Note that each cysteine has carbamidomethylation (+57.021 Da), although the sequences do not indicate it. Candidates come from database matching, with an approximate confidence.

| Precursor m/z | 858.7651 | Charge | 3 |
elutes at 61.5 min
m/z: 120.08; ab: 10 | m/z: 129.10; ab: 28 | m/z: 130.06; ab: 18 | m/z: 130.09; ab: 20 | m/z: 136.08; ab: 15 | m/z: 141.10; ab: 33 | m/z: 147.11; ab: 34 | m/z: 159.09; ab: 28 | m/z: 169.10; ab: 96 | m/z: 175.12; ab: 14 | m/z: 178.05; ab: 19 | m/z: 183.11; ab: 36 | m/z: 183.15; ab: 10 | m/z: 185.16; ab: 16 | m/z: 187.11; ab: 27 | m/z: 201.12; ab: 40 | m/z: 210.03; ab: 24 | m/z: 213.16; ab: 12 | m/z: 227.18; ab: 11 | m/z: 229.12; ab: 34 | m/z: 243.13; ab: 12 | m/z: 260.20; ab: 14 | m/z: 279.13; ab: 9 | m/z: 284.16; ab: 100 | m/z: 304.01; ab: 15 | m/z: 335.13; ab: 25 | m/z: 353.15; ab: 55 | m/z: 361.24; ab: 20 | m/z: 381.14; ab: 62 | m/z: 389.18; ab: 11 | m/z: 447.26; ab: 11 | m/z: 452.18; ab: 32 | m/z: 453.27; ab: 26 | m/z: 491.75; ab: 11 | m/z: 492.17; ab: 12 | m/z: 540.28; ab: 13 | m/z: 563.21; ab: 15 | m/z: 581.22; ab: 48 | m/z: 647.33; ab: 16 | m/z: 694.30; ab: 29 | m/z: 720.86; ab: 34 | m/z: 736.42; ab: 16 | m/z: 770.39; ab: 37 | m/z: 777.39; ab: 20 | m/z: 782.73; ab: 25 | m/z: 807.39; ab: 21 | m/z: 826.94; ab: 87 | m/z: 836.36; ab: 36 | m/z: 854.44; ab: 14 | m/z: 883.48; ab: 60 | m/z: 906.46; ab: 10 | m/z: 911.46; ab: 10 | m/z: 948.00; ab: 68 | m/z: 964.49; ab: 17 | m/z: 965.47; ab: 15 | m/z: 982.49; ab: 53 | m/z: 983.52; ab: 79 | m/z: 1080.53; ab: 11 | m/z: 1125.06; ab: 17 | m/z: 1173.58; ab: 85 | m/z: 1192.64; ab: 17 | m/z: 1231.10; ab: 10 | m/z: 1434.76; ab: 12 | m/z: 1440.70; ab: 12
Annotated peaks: 147.11 is y1 +K, 260.20 is y2 +I, 361.24 is y3 +T, 1080.53 is y9, 647.33 is y11^2+ +GR, 1440.70 is y12 +F, 720.86 is y12^2+, 770.39 is y13^2+ +V, 826.94 is y14^2+ +L, 883.48 is y15^2+ +I, 948.00 is y16^2+ +E, 983.52 is y17^2+ +A, 1125.06 is y20^2+ +N(-nh3)GE, 1173.58 is y21^2+ +P, 782.73 is y21^3+, 1231.10 is y22^2+ +D, 229.12 is b2 +LD, 129.10 is y1-18, 130.09 is y1-17, 965.47 is y8-18, 201.12 is a2, 381.14 is PN(-nh3)GE internal, 452.18 is PN(-nh3)GEA internal, 581.22 is PN(-nh3)GEAE internal, 120.08 is imm(F), 136.08 is imm(Y)
Potential peptides:
1. LDPN(-nh3)GEAEILVFGRPSYQEDTIK (prob. 0.70)
Neutral mass: 2573.273 Da

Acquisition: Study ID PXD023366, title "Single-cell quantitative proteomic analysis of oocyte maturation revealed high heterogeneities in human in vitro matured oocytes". In terms of species, the sample is from Homo sapiens. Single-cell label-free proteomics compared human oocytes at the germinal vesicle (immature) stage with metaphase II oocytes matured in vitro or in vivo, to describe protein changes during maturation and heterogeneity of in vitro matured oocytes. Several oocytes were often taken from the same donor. Recorded for this sample: material: oocyte (single cell); time: metaphase II; treatment: in vivo maturation. The protease used was trypsin. Mass spectrometer: Q Exactive HF. Fragmentation method: HCD.